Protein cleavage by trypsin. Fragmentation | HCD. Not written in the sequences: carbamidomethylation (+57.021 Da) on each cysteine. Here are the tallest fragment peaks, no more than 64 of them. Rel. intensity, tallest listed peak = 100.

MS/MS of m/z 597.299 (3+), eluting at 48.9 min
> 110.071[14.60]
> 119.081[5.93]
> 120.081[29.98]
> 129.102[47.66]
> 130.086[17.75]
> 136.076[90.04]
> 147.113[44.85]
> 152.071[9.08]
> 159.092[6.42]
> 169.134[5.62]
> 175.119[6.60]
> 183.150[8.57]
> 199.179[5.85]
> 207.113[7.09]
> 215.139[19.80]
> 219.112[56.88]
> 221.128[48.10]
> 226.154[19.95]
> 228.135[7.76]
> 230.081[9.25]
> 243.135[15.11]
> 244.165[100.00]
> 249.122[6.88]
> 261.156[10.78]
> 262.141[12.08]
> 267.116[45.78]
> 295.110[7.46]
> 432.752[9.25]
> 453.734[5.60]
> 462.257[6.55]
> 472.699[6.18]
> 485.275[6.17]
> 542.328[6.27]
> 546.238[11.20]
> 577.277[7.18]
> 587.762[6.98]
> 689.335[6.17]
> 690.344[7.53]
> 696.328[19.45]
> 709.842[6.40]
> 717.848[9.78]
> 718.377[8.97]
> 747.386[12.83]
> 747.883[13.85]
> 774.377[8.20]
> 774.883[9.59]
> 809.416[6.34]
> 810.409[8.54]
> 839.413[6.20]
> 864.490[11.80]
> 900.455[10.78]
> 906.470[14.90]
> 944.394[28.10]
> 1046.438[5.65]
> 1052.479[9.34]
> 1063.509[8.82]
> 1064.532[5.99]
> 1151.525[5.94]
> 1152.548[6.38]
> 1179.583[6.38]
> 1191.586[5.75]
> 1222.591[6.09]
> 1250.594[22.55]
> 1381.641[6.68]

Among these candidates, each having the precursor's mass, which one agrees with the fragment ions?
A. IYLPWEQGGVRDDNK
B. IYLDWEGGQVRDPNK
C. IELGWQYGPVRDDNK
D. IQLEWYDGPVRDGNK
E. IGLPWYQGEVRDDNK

C
b and y ions with a match: 2 for A, 2 for B, 9 for C, 3 for D and 3 for E.

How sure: very high, 99%
Peak identities:
147.113	y1+
261.156	y2+
900.455	y8+
1063.509	y9+
1191.586	y10+
689.335	y11++
717.848	y12++
774.377	y13++
243.135	b2+
129.102	y1-H2O+
130.086	y1-NH3+
215.139	a2+
136.076	Y immonium
159.092	W immonium
774.883	y13++ M+1